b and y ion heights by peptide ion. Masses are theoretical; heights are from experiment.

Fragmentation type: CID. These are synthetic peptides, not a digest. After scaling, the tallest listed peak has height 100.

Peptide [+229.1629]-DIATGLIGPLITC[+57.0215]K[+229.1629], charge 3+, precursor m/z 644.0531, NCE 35
268.657: 10 [y2²⁺]; 319.181: 4 [y3²⁺]; 345.197: 2 [b1]; 375.723: 5 [y4²⁺]; 376.276: 70 [y1]
432.265: 2 [y5²⁺]; 458.281: 6 [b2]; 480.791: 85 [y6²⁺]; 509.302: 71 [y7²⁺]; 529.318: 11 [b3]
536.306: 91 [y2]; 565.844: 20 [y8²⁺]; 622.386: 13 [y9²⁺]; 630.366: 12 [b4]; 637.354: 100 [y3]
687.387: 16 [b5]; 701.420: 3 [y11²⁺]; 750.438: 30 [y4]; 793.481: 2 [y13²⁺]; 800.472: 45 [b6]
863.522: 3 [y5]; 913.556: 90 [b7]; 960.575: 22 [y6]; 970.577: 64 [b8]; 1017.596: 16 [y7]
1130.681: 3 [y8]; 1180.714: 11 [b10]; 1293.798: 2 [b11]

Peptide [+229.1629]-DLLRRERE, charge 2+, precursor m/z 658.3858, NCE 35
304.162: 1 [y2]; 345.197: 3 [b1]; 486.291: 6 [y7²⁺]; 506.809: 2 [b6²⁺]; 584.859: 100 [b7²⁺]
883.568: 3 [b5]; 971.574: 2 [y7]; 1012.610: 2 [b6]

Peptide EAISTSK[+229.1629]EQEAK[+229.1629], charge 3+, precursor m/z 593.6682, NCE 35
201.087: 3 [b2]; 288.681: 1 [y3²⁺]; 314.171: 3 [b3]; 352.711: 4 [y4²⁺]; 376.276: 21 [y1]
401.203: 2 [b4]; 417.232: 1 [y5²⁺]; 447.313: 32 [y2]; 473.774: 6 [b7²⁺]; 502.251: 5 [b5]
538.295: 10 [b8²⁺]; 576.355: 100 [y3]; 602.325: 1 [b9²⁺]; 639.377: 20 [y7²⁺]; 666.846: 20 [b10²⁺]
689.901: 17 [y8²⁺]; 702.364: 9 [b11²⁺]; 704.414: 10 [y4]; 733.417: 28 [y9²⁺]; 789.959: 4 [y10²⁺]
833.457: 8 [y5]; 946.541: 1 [b7]; 1075.583: 2 [b8]

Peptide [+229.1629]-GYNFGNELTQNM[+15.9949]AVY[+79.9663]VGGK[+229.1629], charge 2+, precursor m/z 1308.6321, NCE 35
376.276: 16 [y1]; 433.297: 9 [y2]; 450.255: 4 [b2]; 490.319: 65 [y3]; 564.298: 31 [b3]
589.387: 38 [y4]; 632.304: 1 [y9²⁺]; 711.366: 27 [b4]; 746.857: 7 [y11²⁺]; 768.388: 10 [b5]
803.399: 3 [y12²⁺]; 832.417: 100 [y5]; 867.920: 2 [y13²⁺]; 882.431: 52 [b6]; 924.942: 12 [y14²⁺]
931.485: 32 [y6]; 953.453: 3 [y15²⁺]; 1002.522: 82 [y7]; 1011.473: 93 [b7]; 1084.008: 14 [y17²⁺]
1124.557: 79 [b8]; 1149.558: 38 [y8]; 1165.540: 16 [y18²⁺]; 1225.605: 77 [b9]; 1263.601: 93 [y9]
1353.664: 53 [b10]; 1391.659: 10 [y10]; 1467.707: 29 [b11]; 1492.707: 46 [y11]; 1605.791: 37 [y12]
1614.742: 32 [b12]; 1685.779: 26 [b13]; 1734.833: 7 [y13]; 1784.848: 66 [b14]; 1848.876: 3 [y14]
1905.898: 14 [y15]

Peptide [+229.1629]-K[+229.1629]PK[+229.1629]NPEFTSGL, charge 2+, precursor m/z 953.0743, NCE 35
524.271: 2 [y5]; 587.428: 74 [b1]; 626.921: 5 [b5²⁺]; 691.442: 100 [b6²⁺]; 750.367: 14 [y7]
764.976: 69 [b7²⁺]; 815.500: 41 [b8²⁺]; 859.016: 41 [b9²⁺]; 864.410: 3 [y8]; 887.527: 50 [b10²⁺]
1041.739: 8 [b3]; 1155.782: 28 [b4]; 1221.668: 1 [y9]; 1318.720: 90 [y10]; 1381.877: 3 [b6]
1528.945: 1 [b7]

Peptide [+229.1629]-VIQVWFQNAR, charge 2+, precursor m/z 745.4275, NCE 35
246.156: 2 [y2]; 329.239: 50 [b1]; 360.199: 4 [y3]; 411.206: 2 [y6²⁺]; 442.323: 36 [b2]
488.258: 7 [y4]; 570.381: 67 [b3]; 581.312: 1 [y9²⁺]; 635.326: 30 [y5]; 669.450: 67 [b4]
821.405: 66 [y6]; 855.529: 54 [b5]; 920.474: 45 [y7]; 1002.597: 30 [b6]; 1048.532: 58 [y8]
1130.656: 16 [b7]; 1161.616: 100 [y9]; 1244.699: 7 [b8]; 1315.736: 17 [b9]